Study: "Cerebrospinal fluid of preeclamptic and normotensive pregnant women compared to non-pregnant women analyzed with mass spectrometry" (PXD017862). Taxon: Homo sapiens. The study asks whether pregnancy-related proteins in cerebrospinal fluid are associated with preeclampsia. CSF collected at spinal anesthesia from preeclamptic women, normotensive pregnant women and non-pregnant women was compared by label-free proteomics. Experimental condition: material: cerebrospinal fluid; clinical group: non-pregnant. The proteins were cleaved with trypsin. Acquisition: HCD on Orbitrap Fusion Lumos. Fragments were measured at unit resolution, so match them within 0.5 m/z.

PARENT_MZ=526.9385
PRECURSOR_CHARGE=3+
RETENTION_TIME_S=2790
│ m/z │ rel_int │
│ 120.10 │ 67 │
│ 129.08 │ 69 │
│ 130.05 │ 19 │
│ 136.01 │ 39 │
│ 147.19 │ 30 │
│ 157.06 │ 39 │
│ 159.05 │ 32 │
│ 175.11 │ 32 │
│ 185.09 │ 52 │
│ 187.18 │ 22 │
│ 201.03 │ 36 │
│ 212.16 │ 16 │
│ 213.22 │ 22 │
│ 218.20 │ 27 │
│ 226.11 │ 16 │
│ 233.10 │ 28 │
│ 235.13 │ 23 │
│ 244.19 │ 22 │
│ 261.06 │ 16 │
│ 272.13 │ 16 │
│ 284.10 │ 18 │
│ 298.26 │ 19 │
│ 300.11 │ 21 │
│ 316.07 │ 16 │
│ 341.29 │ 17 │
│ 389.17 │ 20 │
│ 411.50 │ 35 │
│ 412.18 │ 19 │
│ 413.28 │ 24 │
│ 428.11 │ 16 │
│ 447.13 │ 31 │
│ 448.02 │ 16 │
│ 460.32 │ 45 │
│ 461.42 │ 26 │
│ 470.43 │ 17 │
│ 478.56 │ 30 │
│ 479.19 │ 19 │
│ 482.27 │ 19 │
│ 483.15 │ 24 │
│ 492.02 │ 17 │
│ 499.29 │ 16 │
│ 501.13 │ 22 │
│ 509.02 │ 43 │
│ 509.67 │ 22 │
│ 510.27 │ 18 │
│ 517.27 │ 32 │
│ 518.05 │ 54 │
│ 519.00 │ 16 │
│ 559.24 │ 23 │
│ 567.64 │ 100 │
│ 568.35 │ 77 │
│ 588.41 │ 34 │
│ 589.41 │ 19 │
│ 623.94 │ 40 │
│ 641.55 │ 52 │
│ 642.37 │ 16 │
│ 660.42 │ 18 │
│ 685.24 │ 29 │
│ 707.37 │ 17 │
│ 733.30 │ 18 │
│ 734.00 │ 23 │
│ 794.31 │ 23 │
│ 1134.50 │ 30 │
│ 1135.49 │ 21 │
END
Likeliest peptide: LALFPDKSAWCEAK, probability 99%
Monoisotopic mass: 1577.7912 Da; Mass error: +1.6 ppm; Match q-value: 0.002; Protein match: Neuroblastoma suppressor of tumorigenicity 1 (NBL1, P41271); Position in protein: 25-38; Protein's organism: Homo sapiens; Order not shown by the fragments: P5-K7, A9-E12
Annotated peaks:
* 567.64 = y10(2+)
* 129.08 = y1-H2O
* 120.10 = immonium F
* 641.55 = y11(2+)
* 185.09 = b2
* 157.06 = a2
* 159.05 = immonium W
* 1134.50 = y10
* 147.19 = y1
* 218.20 = y2
* 794.31 = y7
* 1135.49 = y10 M+1
* 298.26 = b3
* 733.30 = y13(2+)
* 707.37 = y6